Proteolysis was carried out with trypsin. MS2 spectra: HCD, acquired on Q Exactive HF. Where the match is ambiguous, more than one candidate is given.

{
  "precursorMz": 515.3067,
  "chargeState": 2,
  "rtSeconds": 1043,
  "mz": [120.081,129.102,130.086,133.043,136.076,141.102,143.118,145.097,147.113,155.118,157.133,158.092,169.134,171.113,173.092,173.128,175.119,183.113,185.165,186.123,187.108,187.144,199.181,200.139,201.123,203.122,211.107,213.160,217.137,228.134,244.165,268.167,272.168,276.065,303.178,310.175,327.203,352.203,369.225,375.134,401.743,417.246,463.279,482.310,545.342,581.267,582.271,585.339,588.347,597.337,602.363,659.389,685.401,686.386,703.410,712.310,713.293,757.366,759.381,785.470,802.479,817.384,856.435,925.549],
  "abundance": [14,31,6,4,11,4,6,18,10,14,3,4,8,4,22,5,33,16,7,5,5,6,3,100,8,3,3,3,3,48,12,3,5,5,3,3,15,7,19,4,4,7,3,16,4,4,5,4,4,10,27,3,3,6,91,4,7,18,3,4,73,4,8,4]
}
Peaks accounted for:
200.139: a2+
703.410: y6+
802.479: y7+
228.134: b2+
175.119: y1+
602.363: y5+
183.113: internal VT-H2O
327.203: b3+
201.123: internal VT
417.246: y3+
185.165: internal LV-CO
686.386: y6-NH3+
173.128: internal VT-CO
186.123: internal GK
585.339: y5-NH3+
401.743: y7++
158.092: y1-NH3+
545.342: y4+
211.107: b2-NH3+
685.401: y6-H2O+
213.160: internal LV
310.175: b3-NH3+
Plausible peptides:
#1 NLVTGKIER - 50%
#2 NLVTGKLER - 50%
Mass alone cannot separate the I and L versions.
Observed mass: 1028.599 Da
Apparently also in the isolation window: TAVC[+57.0215]DIPPR, charge 2, m/z 514.76; its peaks: b2+ 173.092, y3+ 369.225, y4+ 482.310, y5+ 597.337, y6+ 757.366, y7+ 856.435